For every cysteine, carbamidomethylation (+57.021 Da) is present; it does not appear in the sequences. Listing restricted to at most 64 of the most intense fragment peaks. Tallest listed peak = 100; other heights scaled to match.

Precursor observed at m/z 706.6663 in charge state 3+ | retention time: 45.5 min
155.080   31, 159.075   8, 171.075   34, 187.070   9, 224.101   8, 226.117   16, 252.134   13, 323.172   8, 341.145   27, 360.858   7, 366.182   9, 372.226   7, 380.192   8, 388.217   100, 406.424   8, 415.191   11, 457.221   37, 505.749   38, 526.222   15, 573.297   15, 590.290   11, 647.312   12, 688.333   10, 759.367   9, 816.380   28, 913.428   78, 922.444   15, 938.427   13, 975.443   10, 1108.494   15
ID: GEPGPP[+15.9949]GPAGFAGPPGADGQP[+15.9949]GAK
How sure: very low
Observed mass: 2116.977 Da
Peak annotations: y4+ (388.217), y6+ (573.297), y7+ (688.333), y8+ (759.367), y8++ (380.192), y9+ (816.380), y10+ (913.428), y10++ (457.221), y11++ (505.749), b2+ (187.070), b4+ (341.145), b13+ (1108.494), a2+ (159.075), PG internal (155.080), P[+15.9949]G internal (171.075), GPA internal (226.117), PGP internal (252.134), AGPP internal (323.172), PGADGQ internal (526.222)

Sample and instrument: organism=Homo sapiens. Conditions of this sample: material: skin, forearm (sun-exposed); extract: insoluble ECM fraction (CNBr digest). Protease for the digest: trypsin. Spectrometer: LTQ Orbitrap Velos.